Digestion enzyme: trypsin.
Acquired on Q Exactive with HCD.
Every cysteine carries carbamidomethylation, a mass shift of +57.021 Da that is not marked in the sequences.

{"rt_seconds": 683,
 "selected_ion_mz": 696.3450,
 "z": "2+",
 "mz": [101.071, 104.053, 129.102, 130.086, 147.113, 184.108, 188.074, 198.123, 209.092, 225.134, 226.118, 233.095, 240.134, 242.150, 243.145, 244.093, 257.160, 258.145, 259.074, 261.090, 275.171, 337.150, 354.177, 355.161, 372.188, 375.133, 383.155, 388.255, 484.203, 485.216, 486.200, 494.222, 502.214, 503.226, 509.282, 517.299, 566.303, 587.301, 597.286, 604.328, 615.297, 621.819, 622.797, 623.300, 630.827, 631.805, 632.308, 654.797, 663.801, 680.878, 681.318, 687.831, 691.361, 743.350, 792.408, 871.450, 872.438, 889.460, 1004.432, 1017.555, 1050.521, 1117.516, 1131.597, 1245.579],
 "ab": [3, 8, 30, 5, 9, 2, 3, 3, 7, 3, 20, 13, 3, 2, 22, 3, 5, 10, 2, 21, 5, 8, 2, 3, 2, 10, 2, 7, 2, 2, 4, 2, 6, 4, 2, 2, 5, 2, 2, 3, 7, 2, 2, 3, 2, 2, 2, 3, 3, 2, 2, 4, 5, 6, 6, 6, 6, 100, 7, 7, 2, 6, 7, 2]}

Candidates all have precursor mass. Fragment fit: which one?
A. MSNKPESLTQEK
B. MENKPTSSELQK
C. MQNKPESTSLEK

Final answer: B, MENKPTSSELQK. Matches among the b and y ions: 5 for A, 19 for B and 4 for C.

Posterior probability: 0.99
Fragment annotation: 889.460 y8, 129.102 y1-H2O, 243.145 NK internal, 261.090 b2, 233.095 a2, 375.133 b3, 258.145 y2-NH3, 147.113 y1, 104.053 M immonium, 388.255 y3, 1131.597 y10, 1004.432 b9, 615.297 PTSSEL internal, 1017.555 y9, 792.408 y7, 872.438 y8-NH3, 871.450 y8-H2O, 1117.516 b10, 502.214 PTSSE internal, 130.086 y1-NH3, 257.160 y2-H2O, 691.361 y6, 566.303 y10++, 275.171 y2, 503.226 b4, 486.200 b4-NH3, 687.831 precursor-NH3++, 604.328 y5, 101.071 Q immonium, 244.093 EN internal, 1245.579 b11, 509.282 y9++, 242.150 LQ internal, 587.301 y5-NH3, 485.216 b4-H2O, 354.177 ENK-H2O internal, 517.299 y4, 372.188 ENK internal, 621.819 y11-H2O++, 630.827 y11++